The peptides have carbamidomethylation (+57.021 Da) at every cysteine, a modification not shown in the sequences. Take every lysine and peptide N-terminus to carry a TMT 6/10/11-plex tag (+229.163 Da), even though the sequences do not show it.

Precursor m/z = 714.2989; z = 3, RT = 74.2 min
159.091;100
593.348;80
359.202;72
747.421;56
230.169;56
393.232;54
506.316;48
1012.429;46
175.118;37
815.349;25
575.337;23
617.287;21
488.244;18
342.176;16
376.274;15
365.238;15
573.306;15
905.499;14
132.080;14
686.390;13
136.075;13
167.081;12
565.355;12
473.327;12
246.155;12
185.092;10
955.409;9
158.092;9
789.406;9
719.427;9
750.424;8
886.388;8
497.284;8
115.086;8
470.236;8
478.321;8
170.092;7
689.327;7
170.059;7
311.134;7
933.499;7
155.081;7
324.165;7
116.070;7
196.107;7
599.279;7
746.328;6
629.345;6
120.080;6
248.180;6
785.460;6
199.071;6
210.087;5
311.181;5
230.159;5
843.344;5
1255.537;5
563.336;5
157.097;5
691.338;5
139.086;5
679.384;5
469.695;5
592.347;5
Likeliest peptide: YLSPGWGS(+79.97)AS(+79.97)EEEPSR
ID confidence: 99%
Other contenders: none close
Calculated monoisotopic mass: 2139.8754 Da; Precursor mass error: -0.3 ppm; Intensity explained: 72%; Backbone bonds with an ion: 10 of 15; Protein match: La-related protein 6 (LARP6, Q9BRS8); Location: 49-64; Protein's organism: Homo sapiens; Order not shown by the fragments: P4-G5, G7-S10, P14-S15
Identified fragments: 175.118 = y1 +R; 359.202 = y3 +PS; 488.244 = y4 +E; 617.287 = y5 +E; 746.328 = y6 +E; 393.232 = b1 +Y; 506.316 = b2 +L; 593.348 = b3 +S; 747.421 = b5 +PG; 933.499 = b6 +W; 158.092 = y1-NH3; 342.176 = y3-NH3; 470.236 = y4-H2O; 599.279 = y5-H2O; 815.349 = y7-H3PO4; 886.388 = y8-H3PO4; 575.337 = b3-H2O; 365.238 = a1; 478.321 = a2; 565.355 = a3; 719.427 = a5; 905.499 = a6; 155.081 = int PG; 157.097 = int SP-CO; 167.081 = int SP-H2O; 185.092 = int SP; 136.075 = Y immonium; 159.091 = W immonium; 230.169 = tag ion

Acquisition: Species: Homo sapiens. The proteins were cleaved with trypsin. Instrument for these spectra: Q Exactive.